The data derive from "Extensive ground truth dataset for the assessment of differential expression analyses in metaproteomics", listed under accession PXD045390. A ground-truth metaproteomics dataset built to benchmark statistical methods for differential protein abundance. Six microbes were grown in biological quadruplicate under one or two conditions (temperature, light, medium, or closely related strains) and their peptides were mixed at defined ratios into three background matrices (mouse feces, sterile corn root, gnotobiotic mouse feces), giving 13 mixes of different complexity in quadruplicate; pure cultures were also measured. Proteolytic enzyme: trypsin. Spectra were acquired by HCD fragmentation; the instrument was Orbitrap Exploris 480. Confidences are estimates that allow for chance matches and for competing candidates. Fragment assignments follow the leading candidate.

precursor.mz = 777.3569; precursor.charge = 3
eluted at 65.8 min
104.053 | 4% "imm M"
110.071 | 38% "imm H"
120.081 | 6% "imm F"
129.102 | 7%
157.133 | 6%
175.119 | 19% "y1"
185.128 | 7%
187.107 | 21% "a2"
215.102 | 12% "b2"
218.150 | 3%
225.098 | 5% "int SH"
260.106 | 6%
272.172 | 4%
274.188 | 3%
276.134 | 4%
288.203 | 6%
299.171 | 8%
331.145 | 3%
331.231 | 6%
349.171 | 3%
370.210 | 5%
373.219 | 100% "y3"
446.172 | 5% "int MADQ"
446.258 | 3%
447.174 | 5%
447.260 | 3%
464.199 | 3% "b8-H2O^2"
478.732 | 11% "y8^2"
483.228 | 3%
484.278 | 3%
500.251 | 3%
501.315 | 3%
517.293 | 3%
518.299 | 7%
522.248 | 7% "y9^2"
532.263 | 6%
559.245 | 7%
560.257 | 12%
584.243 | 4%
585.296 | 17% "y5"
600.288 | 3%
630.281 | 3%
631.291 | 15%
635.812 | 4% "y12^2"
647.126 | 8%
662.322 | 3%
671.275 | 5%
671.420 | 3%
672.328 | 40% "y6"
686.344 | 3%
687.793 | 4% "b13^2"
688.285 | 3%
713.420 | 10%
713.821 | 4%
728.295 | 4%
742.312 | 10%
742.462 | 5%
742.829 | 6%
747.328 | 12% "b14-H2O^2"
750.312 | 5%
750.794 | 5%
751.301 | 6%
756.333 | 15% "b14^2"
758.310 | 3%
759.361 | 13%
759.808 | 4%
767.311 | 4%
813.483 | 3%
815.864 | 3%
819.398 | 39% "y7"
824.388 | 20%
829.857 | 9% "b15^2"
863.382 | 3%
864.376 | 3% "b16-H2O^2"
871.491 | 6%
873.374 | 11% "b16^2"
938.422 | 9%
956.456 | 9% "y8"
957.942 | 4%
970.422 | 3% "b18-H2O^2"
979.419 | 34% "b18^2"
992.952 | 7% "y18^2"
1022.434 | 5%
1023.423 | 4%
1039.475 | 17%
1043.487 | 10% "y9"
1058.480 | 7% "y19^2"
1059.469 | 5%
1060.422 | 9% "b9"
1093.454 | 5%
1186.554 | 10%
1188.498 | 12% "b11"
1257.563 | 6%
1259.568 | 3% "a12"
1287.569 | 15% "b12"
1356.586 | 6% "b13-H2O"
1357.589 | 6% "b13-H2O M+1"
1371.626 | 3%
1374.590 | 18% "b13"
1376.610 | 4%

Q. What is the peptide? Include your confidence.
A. DVMADQREDGAVSHFSPDPTR 99%

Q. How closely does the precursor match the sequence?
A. Compared with the calculated m/z (777.3537), the error amounts to +4.1 ppm.

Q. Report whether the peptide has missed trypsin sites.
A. 1 missed, following R7.